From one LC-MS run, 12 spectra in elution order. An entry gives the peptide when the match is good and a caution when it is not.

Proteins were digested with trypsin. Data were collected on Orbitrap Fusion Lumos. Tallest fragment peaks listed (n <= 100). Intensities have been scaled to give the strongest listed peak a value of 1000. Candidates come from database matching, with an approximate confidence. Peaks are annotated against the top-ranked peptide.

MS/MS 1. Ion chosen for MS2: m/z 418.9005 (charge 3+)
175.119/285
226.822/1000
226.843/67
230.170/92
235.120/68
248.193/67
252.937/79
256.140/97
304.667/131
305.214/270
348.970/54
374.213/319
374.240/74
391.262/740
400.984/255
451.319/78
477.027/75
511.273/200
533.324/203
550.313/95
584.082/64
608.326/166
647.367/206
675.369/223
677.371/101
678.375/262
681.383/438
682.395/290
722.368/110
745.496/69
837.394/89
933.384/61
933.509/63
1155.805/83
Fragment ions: 175.119 is y1 +R; 374.213 is y3 +QA; 511.273 is y4 +H; 256.140 is y4(2+); 608.326 is y5 +P; 304.667 is y5(2+); 722.368 is y6 +N; 837.394 is y7 +D; 533.324 is b2 +(+304.21)-LD; 647.367 is b3 +N; 305.214 is tag ion
Hits:
1. (+304.21)-LDNPHQAR (very strong, 99%)
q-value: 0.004 | Observed mass: 1253.680 Da | Specificity: one end was not made by the enzyme

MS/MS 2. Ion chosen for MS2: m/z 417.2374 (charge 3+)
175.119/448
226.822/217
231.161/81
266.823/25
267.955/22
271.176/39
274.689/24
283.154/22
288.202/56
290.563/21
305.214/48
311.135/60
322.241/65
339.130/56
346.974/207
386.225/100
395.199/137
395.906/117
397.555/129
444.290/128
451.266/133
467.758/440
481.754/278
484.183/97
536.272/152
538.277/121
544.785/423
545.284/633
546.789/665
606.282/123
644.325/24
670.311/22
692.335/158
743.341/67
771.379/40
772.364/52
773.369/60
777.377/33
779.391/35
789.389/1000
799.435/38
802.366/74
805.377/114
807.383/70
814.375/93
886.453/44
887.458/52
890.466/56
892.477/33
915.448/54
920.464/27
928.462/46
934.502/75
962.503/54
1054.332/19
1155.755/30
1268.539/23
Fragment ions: 175.119 is y1 +R; 288.202 is y2 +I; 451.266 is y3 +Y; 692.335 is y6 +D(-18.01)GS; 789.389 is y7 +P; 395.199 is y7(2+); 231.161 is b1(2+) +(+304.21)-R; 799.435 is b5; 962.503 is b6 +Y; 481.754 is b6(2+); 271.176 is y2-17; 771.379 is y7-18; 772.364 is y7-17; 934.502 is a6; 339.130 is int PD(-18.01)GS; 305.214 is tag ion
Hits:
1. (+304.21)-RPD(-18.01)GSYIR (weak, 50%)
2. (+304.21)-RPDGS(-18.01)YIR (weak, 40%)
Localization is not certain.
Taxon: Bdellovibrio bacteriovorus | Observed mass: 1248.690 Da

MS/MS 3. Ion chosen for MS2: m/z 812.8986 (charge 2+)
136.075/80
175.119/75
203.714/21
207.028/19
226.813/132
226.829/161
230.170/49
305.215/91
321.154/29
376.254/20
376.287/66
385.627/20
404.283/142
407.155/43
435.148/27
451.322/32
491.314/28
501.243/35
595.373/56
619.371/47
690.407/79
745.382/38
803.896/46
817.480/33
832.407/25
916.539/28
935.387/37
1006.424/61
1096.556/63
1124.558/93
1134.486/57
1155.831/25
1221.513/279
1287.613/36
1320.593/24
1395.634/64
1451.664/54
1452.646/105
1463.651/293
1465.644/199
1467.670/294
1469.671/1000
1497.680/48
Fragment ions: 175.119 is y1 +R; 501.243 is y3 +YY; 935.387 is y7; 1006.424 is y8 +A; 1134.486 is y9 +Q; 1221.513 is y10 +S; 404.283 is b1 +(+304.21)-V; 491.314 is b2 +S; 619.371 is b3 +Q; 690.407 is b4 +A; 1124.558 is b8; 1287.613 is b9 +Y; 321.154 is y2-17; 376.287 is a1; 1096.556 is a8; 803.896 is parent-18(2+); 435.148 is int SD(-18.01)SY; 136.075 is Y immonium; 305.215 is tag ion
Hits:
1. (+304.21)-VSQASD(-18.01)SYYYR (very weak, 35%)
2. (+304.21)-VSQAS(-18.01)DSYYYR (very weak, 25%)
3. (+304.21)-VSQASDS(-18.01)YYYR (very weak, 25%)
Localization is not certain.
Observed mass: 1623.783 Da

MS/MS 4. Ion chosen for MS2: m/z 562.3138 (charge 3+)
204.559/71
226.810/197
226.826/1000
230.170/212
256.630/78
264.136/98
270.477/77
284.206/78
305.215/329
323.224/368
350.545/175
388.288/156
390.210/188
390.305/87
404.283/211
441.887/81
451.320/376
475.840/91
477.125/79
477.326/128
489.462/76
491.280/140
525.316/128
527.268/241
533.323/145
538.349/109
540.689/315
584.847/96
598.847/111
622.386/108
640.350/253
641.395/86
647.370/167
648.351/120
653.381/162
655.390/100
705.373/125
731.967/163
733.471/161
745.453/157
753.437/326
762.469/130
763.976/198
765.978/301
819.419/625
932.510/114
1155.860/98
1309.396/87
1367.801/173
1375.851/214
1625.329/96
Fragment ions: 390.210 is y3 +TNR; 527.268 is y4 +H; 264.136 is y4(2+); 640.350 is y5 +L; 753.437 is y6 +I; 404.283 is b1 +(+304.21)-V; 533.323 is b2 +E; 648.351 is b3 +N(+0.98); 705.373 is b4 +G; 819.419 is b5 +N; 932.510 is b6 +I; 305.215 is tag ion
Hits:
1. (+304.21)-VEN(+0.98)GNIILHTNR (strong, 95%)
Observed mass: 1683.920 Da

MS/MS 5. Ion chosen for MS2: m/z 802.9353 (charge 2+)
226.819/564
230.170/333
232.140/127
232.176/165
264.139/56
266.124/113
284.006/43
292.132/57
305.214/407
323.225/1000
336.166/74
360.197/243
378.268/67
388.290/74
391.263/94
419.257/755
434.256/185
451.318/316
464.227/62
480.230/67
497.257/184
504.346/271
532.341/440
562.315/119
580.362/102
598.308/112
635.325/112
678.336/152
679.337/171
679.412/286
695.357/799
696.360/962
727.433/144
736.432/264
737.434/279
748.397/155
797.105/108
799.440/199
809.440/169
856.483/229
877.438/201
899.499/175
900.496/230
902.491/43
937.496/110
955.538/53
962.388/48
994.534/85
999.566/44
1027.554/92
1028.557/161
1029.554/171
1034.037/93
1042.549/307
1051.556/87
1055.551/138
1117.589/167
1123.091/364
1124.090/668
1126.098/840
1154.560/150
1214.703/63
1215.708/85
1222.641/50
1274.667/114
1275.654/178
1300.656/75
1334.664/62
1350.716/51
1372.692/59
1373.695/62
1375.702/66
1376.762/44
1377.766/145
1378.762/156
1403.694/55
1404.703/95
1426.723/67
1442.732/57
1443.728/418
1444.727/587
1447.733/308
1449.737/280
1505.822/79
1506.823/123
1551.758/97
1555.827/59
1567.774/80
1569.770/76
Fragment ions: 451.318 is y1 +K(+304.21); 580.362 is y2 +E; 727.433 is y3 +F; 856.483 is y4 +E; 1042.549 is y5 +W; 434.256 is b1 +(+304.21)-E; 562.315 is b2 +Q; 748.397 is b3 +W; 877.438 is b4 +E; 305.214 is tag ion
Hits:
1. (+304.21)-EQWEFEK(+304.21) at M+1 (moderate, 70%)
Observed mass: 1603.856 Da (M+1 peak)

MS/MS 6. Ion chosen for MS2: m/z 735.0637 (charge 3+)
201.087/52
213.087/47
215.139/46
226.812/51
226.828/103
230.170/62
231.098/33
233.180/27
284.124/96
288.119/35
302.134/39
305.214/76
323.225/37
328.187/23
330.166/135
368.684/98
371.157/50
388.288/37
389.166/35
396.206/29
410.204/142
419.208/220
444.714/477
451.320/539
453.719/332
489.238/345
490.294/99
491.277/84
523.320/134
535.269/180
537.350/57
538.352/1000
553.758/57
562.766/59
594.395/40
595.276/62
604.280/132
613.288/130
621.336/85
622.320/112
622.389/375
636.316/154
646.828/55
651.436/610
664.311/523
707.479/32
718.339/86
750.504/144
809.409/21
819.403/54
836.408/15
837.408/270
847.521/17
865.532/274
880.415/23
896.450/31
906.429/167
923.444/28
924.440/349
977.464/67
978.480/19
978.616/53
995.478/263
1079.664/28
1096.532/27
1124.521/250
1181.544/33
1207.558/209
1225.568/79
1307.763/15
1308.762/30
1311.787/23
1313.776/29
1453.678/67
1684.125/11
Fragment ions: 451.320 is y1 +K(+304.21); 538.352 is y2 +S; 651.436 is y3 +L; 750.504 is y4 +V; 865.532 is y5 +D; 978.616 is y6 +I; 1079.664 is y7 +T; 490.294 is b2 +(+304.21)-GQ; 621.336 is b3 +M; 837.408 is b5 +N(+0.98)T; 924.440 is b6 +S; 995.478 is b7 +A; 1124.521 is b8 +E; 1225.568 is b9 +T; 1453.678 is b11 +ID; 847.521 is y5-18; 819.403 is b5-18; 906.429 is b6-18; 977.464 is b7-18; 1207.558 is b9-18; 809.409 is a5; 896.450 is a6; 1096.532 is a8; 201.087 is int AE; 213.087 is int ET-18; 215.139 is int TI; 231.098 is int ET; 284.124 is int AET-18; 288.119 is int SAE; 302.134 is int AET; 328.187 is int IDV; 330.166 is int TID; 389.166 is int TSAE; 305.214 is tag ion
Hits:
1. (+304.21)-GQMN(+0.98)TSAETIDVLSK(+304.21) (weak, 55%)
2. (+304.21)-GQ(+0.98)MNTSAETIDVLSK(+304.21) (weak, 40%)
Localization is not certain.
Taxon: Bdellovibrio bacteriovorus | Observed mass: 2202.169 Da

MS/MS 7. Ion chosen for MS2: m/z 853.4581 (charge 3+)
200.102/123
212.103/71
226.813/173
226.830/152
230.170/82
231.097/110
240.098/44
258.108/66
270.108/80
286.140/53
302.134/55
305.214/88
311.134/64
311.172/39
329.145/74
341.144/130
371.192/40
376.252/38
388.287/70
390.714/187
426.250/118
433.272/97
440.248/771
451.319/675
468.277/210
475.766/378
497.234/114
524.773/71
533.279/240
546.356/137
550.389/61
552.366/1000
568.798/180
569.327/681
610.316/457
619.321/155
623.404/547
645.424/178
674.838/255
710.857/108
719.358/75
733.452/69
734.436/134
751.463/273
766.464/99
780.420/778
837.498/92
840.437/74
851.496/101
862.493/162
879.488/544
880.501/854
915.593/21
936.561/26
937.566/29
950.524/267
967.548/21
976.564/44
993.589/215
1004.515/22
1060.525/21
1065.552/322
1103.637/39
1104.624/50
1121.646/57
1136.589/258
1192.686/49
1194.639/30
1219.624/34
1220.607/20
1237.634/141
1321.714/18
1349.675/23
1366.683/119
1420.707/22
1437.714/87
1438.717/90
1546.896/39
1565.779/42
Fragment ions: 451.319 is y1 +K(+304.21); 552.366 is y2 +T; 623.404 is y3 +A; 751.463 is y4 +Q; 880.501 is y5 +Q(+0.98); 993.589 is y6 +I; 1121.646 is y7 +Q; 1192.686 is y8 +A; 1321.714 is y9 +E; 840.437 is y13(2+); 468.277 is b1 +(+304.21)-Y; 569.327 is b2 +T; 780.420 is b4 +PN; 879.488 is b5 +V; 950.524 is b6 +A; 1065.552 is b7 +D; 1136.589 is b8 +A; 1237.634 is b9 +T; 1366.683 is b10 +E; 1437.714 is b11 +A; 1565.779 is b12 +Q; 733.452 is y4-18; 734.436 is y4-17; 862.493 is y5-18; 976.564 is y6-17; 1103.637 is y7-18; 1104.624 is y7-17; 1219.624 is b9-18; 1220.607 is b9-17; 851.496 is a5; 200.102 is int AQ; 212.103 is int PN; 231.097 is int TE; 258.108 is int Q(+0.98)Q; 286.140 is int VAD; 302.134 is int ATE; 311.134 is int EAQ-18; 311.172 is int PNV; 329.145 is int EAQ; 371.192 is int QIQ(+0.98); 497.234 is int PNVAD; 305.214 is tag ion; 1438.717 is b11 iso1
Hits:
1. (+304.21)-YTPNVADATEAQIQ(+0.98)QATK(+304.21) (very strong, 99%)
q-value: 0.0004 | Observed mass: 2557.352 Da

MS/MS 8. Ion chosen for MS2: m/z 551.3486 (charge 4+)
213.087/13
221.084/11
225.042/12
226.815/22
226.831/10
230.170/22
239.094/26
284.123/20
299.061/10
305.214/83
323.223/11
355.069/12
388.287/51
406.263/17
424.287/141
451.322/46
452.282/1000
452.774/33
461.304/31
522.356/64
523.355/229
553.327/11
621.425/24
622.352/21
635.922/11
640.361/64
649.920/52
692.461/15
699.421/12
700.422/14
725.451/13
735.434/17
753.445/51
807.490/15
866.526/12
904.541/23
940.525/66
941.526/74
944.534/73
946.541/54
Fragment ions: 451.322 is y1 +K(+304.21); 522.356 is y2 +A; 621.425 is y3 +V; 692.461 is y4 +A; 807.490 is y5 +N(+0.98); 904.541 is y6 +P; 452.774 is y6(2+); 406.263 is b1 +(+304.21)-T; 553.327 is b2 +F; 640.361 is b3 +S; 753.445 is b4 +I; 866.526 is b5 +I; 649.920 is b6(2+) +K(+304.21); 622.352 is b3-18; 735.434 is b4-18; 725.451 is a4; 305.214 is tag ion
Hits:
1. (+304.21)-TFSIIK(+304.21)PN(+0.98)AVAK(+304.21) (very strong, 98%)
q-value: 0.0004 | Observed mass: 2201.365 Da

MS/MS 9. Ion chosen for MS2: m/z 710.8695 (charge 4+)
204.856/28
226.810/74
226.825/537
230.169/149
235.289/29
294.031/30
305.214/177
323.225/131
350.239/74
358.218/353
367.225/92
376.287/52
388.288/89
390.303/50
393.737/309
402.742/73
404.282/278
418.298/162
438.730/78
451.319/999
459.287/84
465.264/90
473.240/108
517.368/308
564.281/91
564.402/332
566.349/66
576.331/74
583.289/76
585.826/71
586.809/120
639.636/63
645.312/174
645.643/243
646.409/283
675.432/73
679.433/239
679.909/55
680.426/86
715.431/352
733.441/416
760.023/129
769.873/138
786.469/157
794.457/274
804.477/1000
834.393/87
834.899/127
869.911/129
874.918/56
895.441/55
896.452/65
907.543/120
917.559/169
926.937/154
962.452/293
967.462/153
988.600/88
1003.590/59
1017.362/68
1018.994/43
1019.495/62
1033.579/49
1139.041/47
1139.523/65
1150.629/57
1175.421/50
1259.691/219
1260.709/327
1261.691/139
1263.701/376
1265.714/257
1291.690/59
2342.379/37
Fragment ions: 451.319 is y1 +K(+304.21); 564.402 is y2 +L; 679.433 is y3 +D; 794.457 is y4 +D; 907.543 is y5 +I; 586.809 is y8(2+) +GAD(+21.98); 769.873 is y11(2+) +HND; 834.393 is y12(2+) +E; 869.911 is y13(2+) +A; 926.937 is y14(2+) +N; 962.452 is y15(2+) +A; 1018.994 is y16(2+) +I; 404.282 is b1 +(+304.21)-V; 517.368 is b2 +L; 646.409 is b3 +E; 733.441 is b4 +S; 804.477 is b5 +A; 917.559 is b6 +I; 988.600 is b7 +A; 967.462 is b16(2+); 1139.041 is b19(2+) +IDD; 715.431 is b4-18; 786.469 is b5-18; 376.287 is a1; 305.214 is tag ion; 834.899 is y12(2+) iso1; 1019.495 is y16(2+) iso1
Hits:
1. (+304.21)-VLESAIANAEHNDGADIDDLK(+304.21) and a sodium ion in place of a proton (+21.982 Da), position not fixed by the fragments (strong, 90%)
Observed mass: 2839.449 Da

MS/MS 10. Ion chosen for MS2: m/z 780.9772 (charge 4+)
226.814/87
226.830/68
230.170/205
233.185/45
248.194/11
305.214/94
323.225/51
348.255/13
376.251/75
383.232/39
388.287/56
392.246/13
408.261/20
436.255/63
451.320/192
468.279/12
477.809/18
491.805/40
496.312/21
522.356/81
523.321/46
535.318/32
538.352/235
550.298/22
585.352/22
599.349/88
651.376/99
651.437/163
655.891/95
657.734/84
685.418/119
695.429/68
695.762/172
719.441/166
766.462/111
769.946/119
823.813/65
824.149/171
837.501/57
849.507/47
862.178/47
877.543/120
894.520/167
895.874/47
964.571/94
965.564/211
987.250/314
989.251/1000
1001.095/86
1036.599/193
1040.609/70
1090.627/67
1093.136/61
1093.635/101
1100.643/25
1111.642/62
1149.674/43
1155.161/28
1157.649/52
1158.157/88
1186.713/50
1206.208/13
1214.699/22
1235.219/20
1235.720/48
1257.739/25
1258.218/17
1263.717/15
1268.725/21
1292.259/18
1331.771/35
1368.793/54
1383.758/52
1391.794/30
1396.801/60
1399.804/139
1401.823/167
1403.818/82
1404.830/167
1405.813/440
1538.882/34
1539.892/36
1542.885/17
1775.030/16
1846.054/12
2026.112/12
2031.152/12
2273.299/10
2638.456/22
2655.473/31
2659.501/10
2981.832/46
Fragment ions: 451.320 is y1 +K(+304.21); 538.352 is y2 +S; 651.437 is y3 +I; 766.462 is y4 +D; 837.501 is y5 +A; 894.520 is y6 +G; 965.564 is y7 +A; 1036.599 is y8 +A; 1149.674 is y9 +I; 436.255 is b1 +(+304.21)-M; 550.298 is b2 +N; 491.805 is b3(2+) +K(+304.21); 535.318 is b4(2+) +S; 599.349 is b5(2+) +Q; 655.891 is b6(2+) +L; 1538.882 is b8 +ID; 769.946 is b8(2+); 657.734 is b9(3+) +K(+304.21); 695.429 is b10(3+) +I; 1235.219 is b15(2+); 823.813 is b15(3+); 408.261 is a1; 305.214 is tag ion; 695.762 is b10(3+) iso1; 824.149 is b15(3+) iso1; 1235.720 is b15(2+) iso1; 1539.892 is b8 iso1
Hits:
1. (+304.21)-MNK(+304.21)SQLIDK(+304.21)IAAGADISK(+304.21) at M+1 (strong, 90%)
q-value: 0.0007 | Observed mass: 3119.880 Da (M+1 peak)

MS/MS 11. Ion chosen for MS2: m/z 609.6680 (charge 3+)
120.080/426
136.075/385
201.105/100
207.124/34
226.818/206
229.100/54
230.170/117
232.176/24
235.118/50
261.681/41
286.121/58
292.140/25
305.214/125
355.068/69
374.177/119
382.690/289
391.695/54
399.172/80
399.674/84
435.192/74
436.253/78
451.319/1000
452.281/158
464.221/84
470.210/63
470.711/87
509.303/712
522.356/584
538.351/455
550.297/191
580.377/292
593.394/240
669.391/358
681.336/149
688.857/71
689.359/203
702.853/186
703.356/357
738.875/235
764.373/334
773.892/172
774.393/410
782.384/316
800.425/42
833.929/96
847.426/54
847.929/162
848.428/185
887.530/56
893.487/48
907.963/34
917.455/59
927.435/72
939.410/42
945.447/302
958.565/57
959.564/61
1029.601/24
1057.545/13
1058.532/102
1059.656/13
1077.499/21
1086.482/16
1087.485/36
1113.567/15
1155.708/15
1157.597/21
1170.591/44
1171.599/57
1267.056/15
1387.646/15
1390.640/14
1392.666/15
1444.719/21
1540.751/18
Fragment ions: 451.319 is y1 +K(+304.21); 538.351 is y2 +S; 669.391 is y3 +M; 436.253 is b1 +(+304.21)-M; 550.297 is b2 +N; 681.336 is b3 +M; 782.384 is b4 +T; 945.447 is b5 +Y; 1058.532 is b6 +L; 1157.597 is b7 +V; 764.373 is b4-18; 927.435 is b5-18; 917.455 is a5; 136.075 is Y immonium; 305.214 is tag ion
Hits:
1. (+304.21)-MNMTYLVMSK(+304.21) at M+1 (very strong, 99%)
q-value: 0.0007 | Taxon: Bdellovibrio bacteriovorus | Observed mass: 1825.982 Da (M+1 peak)

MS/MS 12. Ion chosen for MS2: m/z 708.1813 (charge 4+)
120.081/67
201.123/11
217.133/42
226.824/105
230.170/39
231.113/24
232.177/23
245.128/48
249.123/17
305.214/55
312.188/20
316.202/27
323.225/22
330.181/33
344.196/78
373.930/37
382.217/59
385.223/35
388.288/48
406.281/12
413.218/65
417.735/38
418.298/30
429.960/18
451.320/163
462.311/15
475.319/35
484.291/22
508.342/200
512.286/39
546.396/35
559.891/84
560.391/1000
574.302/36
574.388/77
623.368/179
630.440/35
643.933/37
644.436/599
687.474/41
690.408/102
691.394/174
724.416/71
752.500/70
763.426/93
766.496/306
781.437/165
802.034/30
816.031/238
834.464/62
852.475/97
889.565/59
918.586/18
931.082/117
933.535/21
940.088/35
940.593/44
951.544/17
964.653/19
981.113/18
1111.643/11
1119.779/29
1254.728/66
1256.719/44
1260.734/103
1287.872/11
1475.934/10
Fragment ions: 451.320 is y1 +K(+304.21); 508.342 is y2 +G; 623.368 is y3 +N(+0.98); 312.188 is y3(2+); 724.416 is y4 +T; 781.437 is y5 +G; 852.475 is y6 +A; 951.544 is y7 +V; 418.298 is b1 +(+304.21)-L; 475.319 is b2 +G; 574.388 is b3 +V; 687.474 is b4 +L; 1119.779 is b5 +K(+304.21); 560.391 is b5(2+); 1287.872 is b7 +PA; 644.436 is b7(2+); 766.496 is b9(2+) +PF; 816.031 is b10(2+) +V; 889.565 is b11(2+) +F; 940.088 is b12(2+) +T; 763.426 is y5-18; 382.217 is y5-18(2+); 834.464 is y6-18; 417.735 is y6-18(2+); 933.535 is y7-18; 931.082 is b12-18(2+); 981.113 is b13-17(2+); 546.396 is a3; 201.123 is int TV; 217.133 is int PF-28; 231.113 is int FT-18; 245.128 is int PF; 249.123 is int FT; 344.196 is int PFV; 413.218 is int PAPF; 512.286 is int PAPFV; 120.081 is F immonium; 305.214 is tag ion; 940.593 is b12(2+) iso1
Hits:
1. (+304.21)-LGVLK(+304.21)PAPFVFTVAGTN(+0.98)GK(+304.21) (very strong, 99%)
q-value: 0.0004 | Observed mass: 2828.696 Da